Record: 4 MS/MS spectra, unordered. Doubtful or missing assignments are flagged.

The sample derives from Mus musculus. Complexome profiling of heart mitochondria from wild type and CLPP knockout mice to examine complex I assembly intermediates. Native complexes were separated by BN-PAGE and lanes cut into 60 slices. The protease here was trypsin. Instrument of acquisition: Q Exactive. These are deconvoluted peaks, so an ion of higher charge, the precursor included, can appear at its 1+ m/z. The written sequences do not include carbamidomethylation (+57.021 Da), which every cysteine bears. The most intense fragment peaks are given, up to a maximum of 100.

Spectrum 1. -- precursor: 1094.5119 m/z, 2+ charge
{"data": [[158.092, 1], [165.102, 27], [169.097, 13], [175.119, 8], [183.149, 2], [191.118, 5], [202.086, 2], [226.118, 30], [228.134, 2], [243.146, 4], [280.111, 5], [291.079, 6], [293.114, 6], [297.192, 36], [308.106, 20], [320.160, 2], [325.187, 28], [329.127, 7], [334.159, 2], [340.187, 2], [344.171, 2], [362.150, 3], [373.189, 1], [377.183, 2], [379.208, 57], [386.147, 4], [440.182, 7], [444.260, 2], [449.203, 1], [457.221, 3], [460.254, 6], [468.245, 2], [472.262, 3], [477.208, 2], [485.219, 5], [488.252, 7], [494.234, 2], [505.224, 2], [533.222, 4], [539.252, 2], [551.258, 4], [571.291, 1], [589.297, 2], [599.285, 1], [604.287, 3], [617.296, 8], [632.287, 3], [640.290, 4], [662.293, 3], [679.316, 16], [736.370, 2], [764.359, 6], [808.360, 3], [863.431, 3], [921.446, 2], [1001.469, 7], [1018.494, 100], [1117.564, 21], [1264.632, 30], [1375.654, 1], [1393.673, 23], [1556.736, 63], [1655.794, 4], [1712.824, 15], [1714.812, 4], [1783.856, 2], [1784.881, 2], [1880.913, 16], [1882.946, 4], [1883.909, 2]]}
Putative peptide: FCPAGVYEFVPLEQGDGFR
Conf.: 0.99
Lower-ranked matches: none found
Backbone bonds with an ion: 16 of 18 | Organism: Mus musculus
Fragment annotation:
  158.092 y1-NH3
  169.097 internal-PA
  175.119 y1
  226.118 internal-PAG
  228.134 internal-AGV
  280.111 a2
  293.114 internal-YE
  308.106 b2
  320.160 internal-GVY
  325.187 internal-PAGV
  329.127 internal-CPA
  340.187 internal-PLE
  379.208 y3
  386.147 internal-CPAG
  440.182 internal-YEF
  449.203 internal-GVYE
  468.245 internal-PLEQ
  477.208 y4-NH3
  488.252 internal-PAGVY
  494.234 y4
  505.224 a5
  533.222 b5
  539.252 internal-VYEF
  551.258 y5
  604.287 a6
  617.296 internal-PAGVYE
  632.287 b6
  640.290 internal-PLEQGD
  662.293 y6-NH3
  679.316 y6
  808.360 y7
  921.446 y8
  1001.469 y9-NH3
  1018.494 y9
  1117.564 y10
  1264.632 y11
  1375.654 y12-H2O
  1393.673 y12
  1556.736 y13
  1655.794 y14
  1712.824 y15
  1783.856 y16
  1880.913 y17

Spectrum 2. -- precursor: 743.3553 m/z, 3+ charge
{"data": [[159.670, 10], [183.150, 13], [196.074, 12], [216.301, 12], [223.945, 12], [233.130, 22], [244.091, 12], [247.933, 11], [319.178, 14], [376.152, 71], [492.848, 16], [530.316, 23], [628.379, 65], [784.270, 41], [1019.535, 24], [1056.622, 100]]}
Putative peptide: TQPYDVYDQVEFDVPIGSR
Conf.: 0.60
Lower-ranked matches: none found
Fragment annotation:
  319.178 y3
  376.152 internal-PYD
  628.379 y6
  1019.535 y9

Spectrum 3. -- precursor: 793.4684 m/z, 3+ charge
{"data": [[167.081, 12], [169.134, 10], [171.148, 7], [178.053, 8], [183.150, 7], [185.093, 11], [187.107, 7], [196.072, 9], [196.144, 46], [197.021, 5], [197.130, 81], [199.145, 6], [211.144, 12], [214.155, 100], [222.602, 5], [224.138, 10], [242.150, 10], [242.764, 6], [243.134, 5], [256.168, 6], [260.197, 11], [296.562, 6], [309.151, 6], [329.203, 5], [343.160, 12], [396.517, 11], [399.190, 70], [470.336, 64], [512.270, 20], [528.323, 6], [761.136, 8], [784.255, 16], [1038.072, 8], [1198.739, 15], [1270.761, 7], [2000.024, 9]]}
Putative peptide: QLPSVDISVAVATDKGLITPIIK
Conf.: 0.60
Lower-ranked matches: none found
Fragment annotation:
  214.155 a2
  224.138 b2-H2O
  242.150 b2
  260.197 y2
  399.190 internal-PSVD
  470.336 y4
  512.270 internal-PSVDI
  1198.739 y11

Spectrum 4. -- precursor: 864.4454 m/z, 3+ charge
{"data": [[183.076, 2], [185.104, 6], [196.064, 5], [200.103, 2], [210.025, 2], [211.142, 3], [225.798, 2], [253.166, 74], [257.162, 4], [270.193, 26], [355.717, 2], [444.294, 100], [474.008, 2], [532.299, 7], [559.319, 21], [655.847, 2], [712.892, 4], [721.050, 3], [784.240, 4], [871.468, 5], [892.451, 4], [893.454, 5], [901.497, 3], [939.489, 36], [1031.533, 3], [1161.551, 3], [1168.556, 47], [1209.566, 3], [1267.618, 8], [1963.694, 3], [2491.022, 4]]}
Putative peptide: IRPTVQEDGGDVIYRGFEDGIVR
Conf.: 0.90
Lower-ranked matches: none found
Backbone bonds with an ion: 7 of 22 | Organism: Mus musculus
Fragment annotation:
  253.166 b2-NH3
  257.162 y2-NH3
  270.193 b2
  444.294 y4
  559.319 y5
  892.451 y8
  939.489 b8
  1031.533 y9-NH3
  1168.556 b11
  1267.618 b12